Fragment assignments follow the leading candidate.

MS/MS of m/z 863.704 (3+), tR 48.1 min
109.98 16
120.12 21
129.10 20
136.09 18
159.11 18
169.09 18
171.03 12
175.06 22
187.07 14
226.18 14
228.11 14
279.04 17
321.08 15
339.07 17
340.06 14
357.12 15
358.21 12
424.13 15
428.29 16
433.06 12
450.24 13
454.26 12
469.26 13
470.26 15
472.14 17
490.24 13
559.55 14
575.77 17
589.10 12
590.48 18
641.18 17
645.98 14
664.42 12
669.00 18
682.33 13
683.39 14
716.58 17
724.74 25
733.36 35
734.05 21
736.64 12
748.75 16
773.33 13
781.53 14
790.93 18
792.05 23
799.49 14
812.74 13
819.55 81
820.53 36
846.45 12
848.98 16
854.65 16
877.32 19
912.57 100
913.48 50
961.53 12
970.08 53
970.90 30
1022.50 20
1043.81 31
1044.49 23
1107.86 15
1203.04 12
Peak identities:
120.12 → imm(F)
169.09 → b2-H2O
175.06 → y1
187.07 → b2
228.11 → y2-H2O
357.12 → b4-H2O
590.48 → y6
669.00 → y13 2+ or b12-H2O 2+
733.36 → y14 2+
799.49 → b14 2+
819.55 → y16 2+
877.32 → y9
912.57 → y17 2+
970.08 → y18 2+
1043.81 → b19 2+ or y19 2+
1107.86 → y20 2+
Best match: EGSTEFDWGDETSRDSEASSVAAR
How sure: 99%
Theoretical neutral mass: 2588.0899 Da
Intensity explained: 38%
Bond coverage: 10 of 23
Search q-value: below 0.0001
Protein's organism: Mus musculus
Observed mass: 2588.090 Da

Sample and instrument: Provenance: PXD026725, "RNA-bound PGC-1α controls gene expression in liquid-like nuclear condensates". The specimen is from Mus musculus. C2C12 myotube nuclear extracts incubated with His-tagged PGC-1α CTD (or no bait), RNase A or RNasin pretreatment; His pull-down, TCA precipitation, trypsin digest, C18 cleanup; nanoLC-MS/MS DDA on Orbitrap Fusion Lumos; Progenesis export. Digested with trypsin. Fragment m/z values are accurate only to about 0.5.